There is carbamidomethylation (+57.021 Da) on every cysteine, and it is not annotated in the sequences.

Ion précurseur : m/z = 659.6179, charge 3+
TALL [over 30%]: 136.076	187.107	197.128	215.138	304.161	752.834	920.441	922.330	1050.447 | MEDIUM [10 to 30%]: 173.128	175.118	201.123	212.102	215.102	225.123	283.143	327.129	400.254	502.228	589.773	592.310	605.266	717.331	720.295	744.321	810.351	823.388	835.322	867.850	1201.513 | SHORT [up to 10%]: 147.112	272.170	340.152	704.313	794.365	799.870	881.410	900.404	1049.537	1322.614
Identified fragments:
  175.118 y1
  304.161 y2
  605.266 y4
  720.295 y5
  835.322 y6
  1050.447 y8
  589.773 y9^2
  704.313 y11^2
  752.834 y12^2
  810.351 y13^2
  867.850 y14^2
  744.321 y12-NH3^2
  225.123 b2-H2O
  340.152 b3-H2O
  215.138 a2
  212.102 int. PN
  327.129 int. DPN
Candidates:
* EIDDPNDKKSDDWDER (almost certain)
Chemical formula: C81H121N23O35; Monoisotopic mass: 1975.8395 Da; Error: -3.9 ppm; Explained intensity: 48%; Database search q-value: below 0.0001; Protein: CANX (MEDL_52461, A0A8S3U3S3); Protein's organism: Mytilus edulis; Residues the ladder does not order: E1-I2, N6-D7, K9-S10, W13-D14

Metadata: Organism of origin: Mytilus edulis. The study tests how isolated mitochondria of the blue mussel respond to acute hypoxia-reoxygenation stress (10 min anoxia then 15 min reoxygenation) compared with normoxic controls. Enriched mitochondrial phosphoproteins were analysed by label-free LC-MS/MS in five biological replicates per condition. Sample details: material: digestive gland mitochondria; extract: phosphoprotein enrichment; treatment: hypoxia-reoxygenation (10 min anoxia, 15 min reoxygenation). Cleaved with trypsin. The instrument in this experiment was Q Exactive.